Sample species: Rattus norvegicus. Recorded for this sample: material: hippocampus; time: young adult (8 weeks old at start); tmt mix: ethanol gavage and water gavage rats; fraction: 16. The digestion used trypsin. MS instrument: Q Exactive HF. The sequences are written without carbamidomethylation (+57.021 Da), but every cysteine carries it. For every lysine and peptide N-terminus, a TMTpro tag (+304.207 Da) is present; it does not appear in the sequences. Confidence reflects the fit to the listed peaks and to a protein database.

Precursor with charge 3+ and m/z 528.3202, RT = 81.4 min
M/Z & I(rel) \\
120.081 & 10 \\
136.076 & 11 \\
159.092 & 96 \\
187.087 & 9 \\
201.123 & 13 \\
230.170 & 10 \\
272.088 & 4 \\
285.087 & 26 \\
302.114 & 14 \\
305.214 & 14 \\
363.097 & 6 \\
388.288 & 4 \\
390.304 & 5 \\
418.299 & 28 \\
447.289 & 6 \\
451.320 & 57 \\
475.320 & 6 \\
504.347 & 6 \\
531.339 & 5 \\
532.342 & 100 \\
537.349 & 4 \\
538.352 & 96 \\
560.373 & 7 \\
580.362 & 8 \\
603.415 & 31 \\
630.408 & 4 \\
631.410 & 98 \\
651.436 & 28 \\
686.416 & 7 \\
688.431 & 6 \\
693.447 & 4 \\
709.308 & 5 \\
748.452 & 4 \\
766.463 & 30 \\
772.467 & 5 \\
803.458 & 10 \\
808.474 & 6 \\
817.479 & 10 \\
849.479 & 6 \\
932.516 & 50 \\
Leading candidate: LNVWDLSK
Match confidence: 99%
Mods: only the fixed ones | Calculated monoisotopic mass: 1581.9376 Da | Matched intensity: 79% | Cleavages seen: 7 of 7 | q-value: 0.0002
Labelled peaks: 532.342: b2; 631.410: b3; 159.092: imm. W; 538.352: y2; 451.320: y1; 932.516: b5; 603.415: a3; 766.463: y4; 651.436: y3; 418.299: b1; 305.214: cleaved tag; 302.114: int(WD); 201.123: int(LS); 504.347: a2; 390.304: a1; 748.452: y4-H2O